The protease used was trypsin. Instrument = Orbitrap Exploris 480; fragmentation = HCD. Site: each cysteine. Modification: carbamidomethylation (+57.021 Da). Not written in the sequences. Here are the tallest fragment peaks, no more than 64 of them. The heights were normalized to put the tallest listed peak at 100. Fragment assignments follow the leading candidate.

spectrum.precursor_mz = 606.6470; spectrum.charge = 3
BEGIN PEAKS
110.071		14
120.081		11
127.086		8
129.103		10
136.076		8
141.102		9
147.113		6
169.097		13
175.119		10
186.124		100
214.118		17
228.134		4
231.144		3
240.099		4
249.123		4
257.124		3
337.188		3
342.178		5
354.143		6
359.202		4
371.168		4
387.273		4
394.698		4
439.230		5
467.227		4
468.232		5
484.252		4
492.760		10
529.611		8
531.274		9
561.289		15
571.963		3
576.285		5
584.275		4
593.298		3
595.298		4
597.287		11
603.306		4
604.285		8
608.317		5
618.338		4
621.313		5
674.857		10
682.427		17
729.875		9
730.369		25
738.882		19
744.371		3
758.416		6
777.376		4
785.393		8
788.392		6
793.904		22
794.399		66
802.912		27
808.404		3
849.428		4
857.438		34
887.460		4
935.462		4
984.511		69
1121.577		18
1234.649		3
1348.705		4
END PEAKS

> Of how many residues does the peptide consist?
Number of residues: 15.

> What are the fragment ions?
imm. H at 110.07, y1 at 175.12, a2 at 186.12, b2 at 214.12, int VQ at 228.13, int QQ at 257.12, b3 at 342.18, int QQN at 371.17, y3 at 387.27, int QQNI at 484.25, y8++ at 492.76, y9++ at 561.29, b5 at 584.28, y11++ at 674.86, y12-H2O++ at 729.88, y12-NH3++ at 730.37, y12++ at 738.88, y6 at 758.42, y13-H2O++ at 793.90, y13-NH3++ at 794.40, y13++ at 802.91, y7 at 887.46, y8 at 984.51, y9 at 1121.58, y10 at 1234.65, y11 at 1348.71

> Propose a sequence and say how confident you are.
NVQQNIHPENQELVR
Certainty: 0.99

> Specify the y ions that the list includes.
y1, y3, y6, y7, y8, y9, y10, y11, y12 and y13.

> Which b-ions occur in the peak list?
b2, b3 and b5.

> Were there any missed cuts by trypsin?
Zero missed sites.

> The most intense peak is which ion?
m/z 186.124 = a2; the first 2 residues (NV), charge 1+, minus CO.